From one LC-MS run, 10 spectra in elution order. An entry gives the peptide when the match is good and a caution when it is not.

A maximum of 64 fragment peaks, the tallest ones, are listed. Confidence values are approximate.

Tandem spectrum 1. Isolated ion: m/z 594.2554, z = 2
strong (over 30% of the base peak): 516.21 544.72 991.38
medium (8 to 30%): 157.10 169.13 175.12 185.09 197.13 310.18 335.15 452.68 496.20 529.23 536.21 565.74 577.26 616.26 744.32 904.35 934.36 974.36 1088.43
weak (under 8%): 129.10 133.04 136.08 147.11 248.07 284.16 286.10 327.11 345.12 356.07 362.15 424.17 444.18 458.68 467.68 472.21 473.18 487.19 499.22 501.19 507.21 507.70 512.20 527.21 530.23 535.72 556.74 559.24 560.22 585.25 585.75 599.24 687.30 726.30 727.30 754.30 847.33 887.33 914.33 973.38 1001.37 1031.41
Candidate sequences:
* VPSC[Carbamidomethyl]QSH[Carbamidomethyl]C[Carbamidomethyl]R - 75%
* another sequence or form - 25%
Explained peaks:
y8++ 544.72
y7+ 991.38
a2+ 169.13
y7++ 496.20
y4+ 616.26
y6+ 904.35
y8-NH3++ 536.21
y2+ 335.15
y5+ 744.32
y8+ 1088.43
b2+ 197.13
internal PS 185.09
y7-NH3+ 974.36
y6++ 452.68
y1+ 175.12
internal PS-CO 157.10
y3+ 529.23
y8-H2O++ 535.72
internal PSC[Carbamidomethyl]-H2O 327.11
y6-NH3+ 887.33
internal PSC[Carbamidomethyl] 345.12
immonium C(cam) 133.04
y7-H2O++ 487.19
y5-NH3+ 727.30
internal PSC[Carbamidomethyl]Q 473.18
precursor-NH3++ 585.75
b3+ 284.16
internal PSC[Carbamidomethyl]QSH[Carbamidomethyl] 754.30
y5-H2O+ 726.30
y4-NH3+ 599.24
precursor-H2O++ 585.25
internal SC[Carbamidomethyl] 248.07
y3-NH3+ 512.20
y7-H2O+ 973.38

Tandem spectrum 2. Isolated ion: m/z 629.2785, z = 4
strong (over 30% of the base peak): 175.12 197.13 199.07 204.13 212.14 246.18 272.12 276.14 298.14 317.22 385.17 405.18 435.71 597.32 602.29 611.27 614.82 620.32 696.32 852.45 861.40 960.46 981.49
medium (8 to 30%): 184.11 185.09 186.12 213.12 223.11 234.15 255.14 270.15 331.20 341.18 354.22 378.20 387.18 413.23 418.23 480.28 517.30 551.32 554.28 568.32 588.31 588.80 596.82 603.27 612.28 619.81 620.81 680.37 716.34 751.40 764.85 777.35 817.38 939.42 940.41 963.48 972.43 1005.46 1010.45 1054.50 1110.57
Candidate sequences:
* [Delta:H(2)C(2)]-LGTGTDGENDHSVYGDDRADTHR - 35%
* another sequence or form - 65%
Explained peaks:
y7++ 435.71
y1+ 175.12
b2+ 197.13
y12++ 696.32
y10++ 603.27
y13++ 764.85
y3+ 413.23
y6++ 378.20

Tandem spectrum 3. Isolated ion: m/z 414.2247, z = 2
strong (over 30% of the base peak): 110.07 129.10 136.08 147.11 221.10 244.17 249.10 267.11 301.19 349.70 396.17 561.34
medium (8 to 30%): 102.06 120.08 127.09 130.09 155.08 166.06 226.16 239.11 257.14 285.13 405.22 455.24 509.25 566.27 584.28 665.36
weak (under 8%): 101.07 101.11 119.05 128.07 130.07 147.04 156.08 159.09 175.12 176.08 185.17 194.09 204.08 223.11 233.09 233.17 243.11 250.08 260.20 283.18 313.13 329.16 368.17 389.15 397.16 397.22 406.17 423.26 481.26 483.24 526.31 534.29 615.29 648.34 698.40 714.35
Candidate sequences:
* EHFLGPK - 98%
Explained peaks:
b2-H2O+ 249.10
y3+ 301.19
y5+ 561.34
y2+ 244.17
b2+ 267.11
immonium H 110.07
b3-H2O+ 396.17
y1-H2O+ 129.10
y6++ 349.70
y1+ 147.11
immonium F 120.08
y1-NH3+ 130.09
precursor-H2O++ 405.22
b5-H2O+ 566.27
internal HF 285.13
y2-H2O+ 226.16
internal HF-CO 257.14
internal GP 155.08
b5+ 584.28
internal GP-CO 127.09
b4-H2O+ 509.25
internal HFLG 455.24
a2+ 239.11
a1+ 102.06
y3-H2O+ 283.18
y6+ 698.40
immonium K 101.11

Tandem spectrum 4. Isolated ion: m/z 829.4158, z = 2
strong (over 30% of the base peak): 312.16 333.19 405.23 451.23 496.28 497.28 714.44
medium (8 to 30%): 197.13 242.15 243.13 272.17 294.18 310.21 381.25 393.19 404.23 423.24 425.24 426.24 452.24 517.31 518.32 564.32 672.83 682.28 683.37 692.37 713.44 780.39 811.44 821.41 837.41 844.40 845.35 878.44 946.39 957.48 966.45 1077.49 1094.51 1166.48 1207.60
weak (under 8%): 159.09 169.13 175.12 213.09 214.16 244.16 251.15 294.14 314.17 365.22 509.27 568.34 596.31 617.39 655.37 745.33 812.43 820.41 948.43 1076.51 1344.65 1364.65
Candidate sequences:
* [Formyl]-TLAHLQEGPSSGSAFK - 70%
* T[Formyl]LAHLQEGPSSGSAFK - 20%
* another sequence or form - 10%
Localization is not certain.
Explained peaks (first sequence):
b4+ 451.23
y12+ 1207.60
y9+ 837.41
y11+ 1094.51
y11-NH3+ 1077.49
y10+ 966.45
b5+ 564.32
y2+ 294.18
b7+ 821.41
y13++ 672.83
b6+ 692.37
b9-H2O+ 957.48
b2+ 243.13
a4+ 423.24
b8+ 878.44
y8+ 780.39
y13+ 1344.65
y3+ 365.22
precursor-H2O++ 820.41
y5+ 509.27
y11-H2O+ 1076.51
b3+ 314.17
b14+ 1364.65

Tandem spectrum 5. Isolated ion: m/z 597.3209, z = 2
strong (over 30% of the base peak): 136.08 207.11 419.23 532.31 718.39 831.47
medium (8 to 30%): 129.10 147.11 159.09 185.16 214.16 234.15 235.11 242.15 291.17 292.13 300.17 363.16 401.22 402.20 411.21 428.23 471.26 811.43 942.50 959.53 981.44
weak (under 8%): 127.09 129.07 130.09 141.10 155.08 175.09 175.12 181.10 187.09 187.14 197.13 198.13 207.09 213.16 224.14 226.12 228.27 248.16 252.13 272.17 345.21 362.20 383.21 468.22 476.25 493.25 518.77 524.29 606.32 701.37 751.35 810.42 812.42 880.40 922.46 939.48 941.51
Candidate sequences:
* AYQLWLQGSK - 99%
Explained peaks:
a2+ 207.11
immonium Y 136.08
y6+ 718.39
y7+ 831.47
y5+ 532.31
y4+ 419.23
y3+ 291.17
b2+ 235.11
b3+ 363.16
y4-NH3+ 402.20
y8-NH3+ 942.50
immonium W 159.09
y1-H2O+ 129.10
y8+ 959.53
y1+ 147.11
y4-H2O+ 401.22
y8-H2O++ 471.26
internal LW 300.17
internal YQ 292.13
internal QL-CO 214.16
internal QL 242.15
y2+ 234.15
internal QLW 428.23
internal LW-CO 272.17
y1-NH3+ 130.09
y6-NH3+ 701.37
b4+ 476.25

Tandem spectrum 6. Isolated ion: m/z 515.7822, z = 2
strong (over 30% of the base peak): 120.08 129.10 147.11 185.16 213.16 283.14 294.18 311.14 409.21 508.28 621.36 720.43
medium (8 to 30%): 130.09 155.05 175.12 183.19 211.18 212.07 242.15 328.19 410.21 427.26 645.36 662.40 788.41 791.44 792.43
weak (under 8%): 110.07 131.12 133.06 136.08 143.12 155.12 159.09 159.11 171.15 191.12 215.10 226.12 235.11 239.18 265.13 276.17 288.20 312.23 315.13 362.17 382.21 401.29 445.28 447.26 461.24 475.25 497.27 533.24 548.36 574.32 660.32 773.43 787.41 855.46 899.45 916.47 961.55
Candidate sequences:
* GN[Ammonia-loss]GVVIVDFK - 75%
* another sequence or form - 25%
Explained peaks:
a4+ 283.14
y2+ 294.18
b4+ 311.14
immonium F 120.08
y6+ 720.43
y5+ 621.36
y4+ 508.28
y1-H2O+ 129.10
y3+ 409.21
y1+ 147.11
internal VI-CO 185.16
internal VI 213.16
b2+ 155.05
b3+ 212.07
b5+ 410.21
internal IVD 328.19
y1-NH3+ 130.09
internal VIVD 427.26
y2-H2O+ 276.17
internal VDF 362.17
internal VD 215.10
a5+ 382.21
internal IVDF 475.25
internal VVI 312.23

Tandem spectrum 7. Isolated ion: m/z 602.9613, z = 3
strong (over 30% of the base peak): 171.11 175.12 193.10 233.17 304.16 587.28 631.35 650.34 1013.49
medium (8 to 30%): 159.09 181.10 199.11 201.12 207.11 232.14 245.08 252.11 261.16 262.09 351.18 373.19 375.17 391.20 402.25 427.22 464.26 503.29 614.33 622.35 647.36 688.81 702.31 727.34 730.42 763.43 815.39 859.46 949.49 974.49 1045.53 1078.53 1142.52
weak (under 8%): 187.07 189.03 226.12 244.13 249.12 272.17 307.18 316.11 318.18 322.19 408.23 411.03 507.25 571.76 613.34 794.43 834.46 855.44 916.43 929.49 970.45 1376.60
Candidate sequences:
* AVFLSFGDDKGFDFNK - 99%
Explained peaks:
b2+ 171.11
b6-H2O+ 647.36
y2+ 261.16
y12++ 688.81
y10+ 1142.52
y3-NH3+ 391.20
y6+ 727.34
b3+ 318.18
y10++ 571.76
y2-NH3+ 244.13
y7+ 855.44
y12+ 1376.60
y8+ 970.45
y3+ 408.23

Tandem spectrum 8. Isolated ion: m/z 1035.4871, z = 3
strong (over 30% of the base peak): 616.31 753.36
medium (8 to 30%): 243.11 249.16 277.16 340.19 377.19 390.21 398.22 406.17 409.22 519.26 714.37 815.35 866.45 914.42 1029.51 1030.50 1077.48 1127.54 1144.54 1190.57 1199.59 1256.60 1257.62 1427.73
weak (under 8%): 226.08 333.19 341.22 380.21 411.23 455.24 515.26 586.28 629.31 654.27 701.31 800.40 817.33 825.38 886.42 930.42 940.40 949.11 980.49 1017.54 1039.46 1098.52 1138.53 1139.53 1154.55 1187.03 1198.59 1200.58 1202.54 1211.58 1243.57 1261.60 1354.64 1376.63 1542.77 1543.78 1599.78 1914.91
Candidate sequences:
* FLHGMDNVYLADEGN[Deamidated]GIIDYLHPEGTGR - 98%
Explained peaks:
y6+ 616.31
y7+ 753.36
y11+ 1257.62
b8+ 914.42
y10+ 1144.54
b3+ 398.22
y9+ 1029.51
b9+ 1077.48
y7++ 377.19
y5+ 519.26
y4+ 390.21
y13++ 714.37
internal YL-CO 249.16
y8+ 866.45
b10+ 1190.57
internal YL 277.16
y13+ 1427.73
b7+ 815.35
y11++ 629.31
b11+ 1261.60
y15+ 1599.78
y9++ 515.26
b12+ 1376.63
a8+ 886.42
b6+ 701.31
y3+ 333.19
y15++ 800.40
b5+ 586.28
b4+ 455.24
y14+ isotope 1543.78
b3-H2O+ 380.21
y14+ 1542.77

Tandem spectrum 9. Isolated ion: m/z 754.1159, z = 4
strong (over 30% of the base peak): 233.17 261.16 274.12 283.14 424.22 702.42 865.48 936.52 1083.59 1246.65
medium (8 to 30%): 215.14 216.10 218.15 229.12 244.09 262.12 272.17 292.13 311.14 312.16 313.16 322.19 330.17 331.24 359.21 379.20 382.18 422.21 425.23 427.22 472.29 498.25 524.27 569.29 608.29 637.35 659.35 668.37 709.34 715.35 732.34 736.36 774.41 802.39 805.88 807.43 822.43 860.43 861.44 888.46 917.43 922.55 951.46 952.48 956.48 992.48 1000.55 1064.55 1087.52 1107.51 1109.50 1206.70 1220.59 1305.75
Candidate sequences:
* LKDAQNTNAMLTTFNEIDMSHIMAFR picked at isotope +1 - 90%
Explained peaks:
y9+ 1107.51
y4+ 524.27
y7+ 861.44
y10+ 1220.59
b9+ 956.48
y8+ 992.48
y6+ 774.41
b10+ 1087.52
y5+ 637.35
y2+ 322.19
y12++ 732.34
y13++ 805.88

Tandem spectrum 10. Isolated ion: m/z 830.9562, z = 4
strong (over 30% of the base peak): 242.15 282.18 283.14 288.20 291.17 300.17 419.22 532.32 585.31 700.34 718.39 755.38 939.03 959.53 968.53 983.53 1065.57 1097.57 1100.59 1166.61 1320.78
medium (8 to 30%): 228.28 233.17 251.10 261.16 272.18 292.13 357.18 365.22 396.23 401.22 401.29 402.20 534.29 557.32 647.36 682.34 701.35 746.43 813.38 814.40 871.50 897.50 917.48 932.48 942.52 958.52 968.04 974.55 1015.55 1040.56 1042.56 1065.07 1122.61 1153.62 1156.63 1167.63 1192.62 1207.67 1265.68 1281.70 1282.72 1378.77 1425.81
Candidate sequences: no confident match

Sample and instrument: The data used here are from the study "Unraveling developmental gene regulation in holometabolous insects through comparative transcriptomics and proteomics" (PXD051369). The material is from Bombyx mori. The sample: material: whole animal; time: egg, freshly laid (white); stage: egg. Peptides were produced with trypsin as the protease. Fragmentation: HCD; instrument: Orbitrap Exploris 480.